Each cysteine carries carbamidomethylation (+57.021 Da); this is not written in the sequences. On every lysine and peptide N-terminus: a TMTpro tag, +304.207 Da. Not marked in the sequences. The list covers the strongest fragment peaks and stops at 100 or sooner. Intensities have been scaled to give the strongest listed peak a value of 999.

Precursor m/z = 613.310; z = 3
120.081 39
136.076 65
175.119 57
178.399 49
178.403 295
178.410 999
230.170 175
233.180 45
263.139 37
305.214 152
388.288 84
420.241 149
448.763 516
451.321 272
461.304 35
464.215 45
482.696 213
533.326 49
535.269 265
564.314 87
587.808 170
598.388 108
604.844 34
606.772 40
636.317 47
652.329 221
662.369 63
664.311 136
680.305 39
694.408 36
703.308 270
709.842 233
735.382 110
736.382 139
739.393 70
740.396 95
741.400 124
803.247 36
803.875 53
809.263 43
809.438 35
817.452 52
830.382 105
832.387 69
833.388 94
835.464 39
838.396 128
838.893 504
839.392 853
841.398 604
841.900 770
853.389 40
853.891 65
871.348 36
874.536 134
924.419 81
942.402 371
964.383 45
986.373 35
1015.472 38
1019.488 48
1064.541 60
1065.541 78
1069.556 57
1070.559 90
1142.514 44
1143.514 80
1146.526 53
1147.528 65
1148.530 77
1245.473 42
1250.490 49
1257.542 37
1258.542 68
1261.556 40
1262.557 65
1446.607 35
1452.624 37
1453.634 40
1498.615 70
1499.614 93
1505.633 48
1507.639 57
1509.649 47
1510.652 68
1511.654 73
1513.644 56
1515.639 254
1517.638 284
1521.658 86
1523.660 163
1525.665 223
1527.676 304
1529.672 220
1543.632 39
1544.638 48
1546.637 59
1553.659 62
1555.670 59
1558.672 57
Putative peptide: DDEYDYLFK, carrying a sodium ion in place of a proton (+21.982 Da) at an undetermined site
Match confidence: uncertain, 40%
Observed mass: 1836.908 Da
Annotated peaks:
m/z 120.081: imm(F)
m/z 136.076: imm(Y)
m/z 305.214: whole tag
m/z 420.241: b1
m/z 451.321: y1
m/z 535.269: b2
m/z 587.808: y6++
m/z 598.388: y2
m/z 636.317: a3
m/z 652.329: y7++
m/z 664.311: b3
m/z 709.842: y8++
m/z 874.536: y4
m/z 964.383: b5

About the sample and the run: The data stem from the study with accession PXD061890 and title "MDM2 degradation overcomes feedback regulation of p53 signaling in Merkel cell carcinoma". This one is from Homo sapiens. Digestion protease: trypsin. Instrument: Orbitrap Fusion Lumos (fragmentation by HCD).